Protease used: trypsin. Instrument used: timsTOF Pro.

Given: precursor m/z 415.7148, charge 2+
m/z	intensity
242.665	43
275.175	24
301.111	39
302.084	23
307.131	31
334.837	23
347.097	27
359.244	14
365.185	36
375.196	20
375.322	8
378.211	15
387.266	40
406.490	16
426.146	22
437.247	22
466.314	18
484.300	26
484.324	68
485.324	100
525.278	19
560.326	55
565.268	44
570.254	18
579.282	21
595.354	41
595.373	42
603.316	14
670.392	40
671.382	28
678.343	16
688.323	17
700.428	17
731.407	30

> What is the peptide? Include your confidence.
C[Carbamidomethyl]GEPVIR
ID confidence: 90%

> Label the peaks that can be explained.
y3 387.266 | y4 484.324 | y4 2+ 242.665 | y6 670.392 | b3 347.097 | y4-H2O 466.314 | y5-H2O 595.354 | b4-H2O 426.146

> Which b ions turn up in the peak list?
b3.

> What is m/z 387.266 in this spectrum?
The m/z 387.266 peak is y3, meaning the last 3 residues (VIR), charge 1+.